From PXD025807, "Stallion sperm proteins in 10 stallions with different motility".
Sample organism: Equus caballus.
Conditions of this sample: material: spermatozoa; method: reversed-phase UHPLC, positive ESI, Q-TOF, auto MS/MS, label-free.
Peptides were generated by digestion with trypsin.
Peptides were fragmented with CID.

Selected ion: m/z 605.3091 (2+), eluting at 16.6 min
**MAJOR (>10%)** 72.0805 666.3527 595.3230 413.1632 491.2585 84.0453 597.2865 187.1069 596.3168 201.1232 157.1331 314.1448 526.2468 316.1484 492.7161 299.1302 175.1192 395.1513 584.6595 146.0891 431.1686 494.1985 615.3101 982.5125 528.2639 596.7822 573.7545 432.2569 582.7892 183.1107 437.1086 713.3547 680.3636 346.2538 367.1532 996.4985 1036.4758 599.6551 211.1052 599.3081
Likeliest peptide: EVSDLAYSGIR
Conf.: 99%
Mods: none
Chemical formula: C52H84N14O19
Theoretical neutral mass: 1208.6037 Da
Mass error: -0.1 ppm
Bonds covered: 6 of 10
Measured neutral mass: 1208.604 Da
Stretches of unproven order: E1-V2, D4-L5, S8-I10
Fragment annotation:
y1: 175.12
y4: 432.26
y5: 595.32
y6: 666.35
y9^2+: 491.26
b3: 316.15
b6: 615.31
b2-H2O: 211.11
b4-H2O: 413.16
b5-H2O: 526.25
b6-H2O: 597.29
a2: 201.12
VS internal: 187.11
V immonium: 72.08
E-H2O immonium: 84.05